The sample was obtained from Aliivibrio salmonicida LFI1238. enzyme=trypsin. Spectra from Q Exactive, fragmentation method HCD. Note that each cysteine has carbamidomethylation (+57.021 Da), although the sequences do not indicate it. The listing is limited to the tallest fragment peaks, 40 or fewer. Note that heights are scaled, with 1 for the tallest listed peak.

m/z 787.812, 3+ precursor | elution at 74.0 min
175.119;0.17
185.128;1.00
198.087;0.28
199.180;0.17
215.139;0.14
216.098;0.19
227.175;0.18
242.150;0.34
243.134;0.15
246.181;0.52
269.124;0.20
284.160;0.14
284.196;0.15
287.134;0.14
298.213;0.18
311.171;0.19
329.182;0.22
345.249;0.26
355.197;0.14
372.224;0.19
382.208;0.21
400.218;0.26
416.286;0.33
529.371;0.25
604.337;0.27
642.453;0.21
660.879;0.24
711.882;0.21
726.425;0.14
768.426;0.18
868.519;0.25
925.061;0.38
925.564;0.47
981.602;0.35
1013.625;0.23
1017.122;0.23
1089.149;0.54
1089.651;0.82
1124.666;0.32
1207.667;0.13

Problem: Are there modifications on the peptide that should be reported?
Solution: No, none.

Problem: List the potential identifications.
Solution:
  LAGSALLQRPDLIEEILLAVVK 99%

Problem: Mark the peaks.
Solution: 246.181 -> y2; 345.249 -> y3; 416.286 -> y4; 529.371 -> y5; 642.453 -> y6; 1013.625 -> y9; 868.519 -> y15^2; 925.061 -> y16^2; 981.602 -> y17^2; 1017.122 -> y18^2; 1089.149 -> y20^2; 1124.666 -> y21^2; 185.128 -> b2; 242.150 -> b3; 329.182 -> b4; 400.218 -> b5; 311.171 -> b4-18; 382.208 -> b5-18; 372.224 -> a5; 198.087 -> int. AGS-18; 199.180 -> int. LL-28; 215.139 -> int. IE-28; 216.098 -> int. AGS; 227.175 -> int. LL; 243.134 -> int. IE; 284.196 -> int. LAV; 287.134 -> int. AGSA; 298.213 -> int. ALL; 925.564 -> y16^2 isotope; 1089.651 -> y20^2 isotope

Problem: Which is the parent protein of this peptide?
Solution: tRNA-dihydrouridine synthase B (dusB, B6ENA4), residues 109 to 130.

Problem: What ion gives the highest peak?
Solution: m/z: 185.128 | Ion: b2 | Description: the first 2 residues (LA), charge 1+

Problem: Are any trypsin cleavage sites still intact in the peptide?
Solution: Missed sites: 0.

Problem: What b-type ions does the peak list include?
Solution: b2, b3, b4 and b5.